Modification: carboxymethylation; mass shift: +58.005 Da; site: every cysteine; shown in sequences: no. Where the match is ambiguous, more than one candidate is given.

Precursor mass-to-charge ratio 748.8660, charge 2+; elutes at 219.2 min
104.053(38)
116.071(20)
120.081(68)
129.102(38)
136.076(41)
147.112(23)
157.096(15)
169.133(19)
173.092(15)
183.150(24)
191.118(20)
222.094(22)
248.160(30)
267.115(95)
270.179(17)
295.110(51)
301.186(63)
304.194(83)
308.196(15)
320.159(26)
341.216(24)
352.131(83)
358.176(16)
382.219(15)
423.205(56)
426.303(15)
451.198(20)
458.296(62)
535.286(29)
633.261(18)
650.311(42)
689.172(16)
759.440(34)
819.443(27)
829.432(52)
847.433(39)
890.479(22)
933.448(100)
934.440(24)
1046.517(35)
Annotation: 933.448 (y_8+) | 267.115 (a_2+) | 352.131 (b_3+) | 120.081 (imm. F) | 301.186 (y_3+) | 423.205 (a_4+) | 295.110 (b_2+) | 650.311 (y_6+) | 136.076 (imm. Y) | 104.053 (imm. M) | 129.102 (y_1-H2O+) | 1046.517 (y_9+) | 535.286 (y_5+) | 320.159 (int(YGV)) | 147.112 (y_1+) | 451.198 (b_4+) | 633.261 (int(PWN[Deamidated]SF)) | 270.179 (int(GVL)) | 157.096 (int(GV))
Likeliest peptide: MYGVLPWN[Deamidated]SFPGK
Certainty: 99%
Close rivals: n/a
Modified residues: deamidation on N8; Chemical formula: C72H101N15O18S; Share of listed intensity explained: 59%; Bonds covered: 8 of 12; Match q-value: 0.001; Protein match: Myelin proteolipid protein (PLP1, A0A8I3WNS3); Protein positions: 302-314; Species: Callithrix jacchus; Measured neutral mass: 1495.717 Da

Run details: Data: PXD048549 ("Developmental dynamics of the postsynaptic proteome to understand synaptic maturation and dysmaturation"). The study's record names Callithrix jacchus and Mus musculus. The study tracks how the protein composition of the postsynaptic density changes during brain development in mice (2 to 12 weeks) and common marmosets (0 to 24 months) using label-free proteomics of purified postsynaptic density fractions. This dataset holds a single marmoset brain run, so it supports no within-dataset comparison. Postsynaptic density purified by differential and sucrose gradient centrifugation; reduction, carboxymethylation, desalting, trypsin digestion; nano-LC C18 250 min gradient on Q Exactive HF-X, positive mode, top-10 data-dependent acquisition, label-free quantification. The sample: health: normal; time: adult; extract: postsynaptic density fraction. Digestion enzyme: trypsin. Setup: Q Exactive HF-X, HCD.